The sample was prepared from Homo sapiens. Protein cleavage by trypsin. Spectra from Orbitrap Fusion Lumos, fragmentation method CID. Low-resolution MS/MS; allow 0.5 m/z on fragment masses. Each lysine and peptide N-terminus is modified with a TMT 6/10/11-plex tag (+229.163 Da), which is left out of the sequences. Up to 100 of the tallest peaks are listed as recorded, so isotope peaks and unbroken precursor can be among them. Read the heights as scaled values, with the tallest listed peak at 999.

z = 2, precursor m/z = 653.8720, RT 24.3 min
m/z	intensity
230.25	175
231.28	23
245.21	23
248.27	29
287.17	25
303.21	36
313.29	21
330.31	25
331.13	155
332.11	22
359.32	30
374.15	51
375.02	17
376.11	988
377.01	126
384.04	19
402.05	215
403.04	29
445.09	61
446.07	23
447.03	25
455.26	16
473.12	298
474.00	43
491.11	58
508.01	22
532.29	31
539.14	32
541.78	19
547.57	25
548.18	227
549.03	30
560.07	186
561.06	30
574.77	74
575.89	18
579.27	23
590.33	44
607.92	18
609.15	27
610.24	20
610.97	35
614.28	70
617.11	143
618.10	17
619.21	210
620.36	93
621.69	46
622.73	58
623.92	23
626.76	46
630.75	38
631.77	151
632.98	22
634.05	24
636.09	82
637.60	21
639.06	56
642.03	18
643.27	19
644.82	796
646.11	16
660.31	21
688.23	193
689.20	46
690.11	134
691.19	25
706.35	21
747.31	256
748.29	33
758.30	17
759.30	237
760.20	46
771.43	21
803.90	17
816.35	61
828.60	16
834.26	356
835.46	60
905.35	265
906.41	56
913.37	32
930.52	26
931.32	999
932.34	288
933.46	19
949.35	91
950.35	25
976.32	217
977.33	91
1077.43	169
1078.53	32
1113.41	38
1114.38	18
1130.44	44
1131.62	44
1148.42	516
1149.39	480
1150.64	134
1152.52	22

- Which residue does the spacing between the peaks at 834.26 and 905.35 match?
  The peaks are 71.09 apart, matching alanine (A) with residue mass 71.04.

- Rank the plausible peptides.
  TAASGAAGDK
Probability correct: 0.99

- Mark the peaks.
  331.13 = b1, 376.11 = y1, 377.01 = y1 13C, 402.05 = b2, 403.04 = b2 13C, 445.09 = a3, 473.12 = b3, 474.00 = b3 13C, 491.11 = y2, 548.18 = y3, 549.03 = y3 13C, 560.07 = b4, 561.06 = b4 13C, 617.11 = b5, 618.10 = b5 13C, 619.21 = y4, 620.36 = y4 13C, 644.82 = precursor-H2O++, 688.23 = b6, 689.20 = b6 13C, 690.11 = y5, 691.19 = y5 13C, 747.31 = y6, 748.29 = y6 13C, 759.30 = b7, 760.20 = b7 13C, 834.26 = y7, 905.35 = y8, 906.41 = y8 13C, 913.37 = b9-H2O, 931.32 = b9, 932.34 = b9 13C, 976.32 = y9, 977.33 = y9 13C

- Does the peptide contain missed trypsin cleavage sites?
  Missed cleavages: none.

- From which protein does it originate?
  Cytoskeleton-associated protein 5 (CKAP5, Q14008), residues 521 to 530.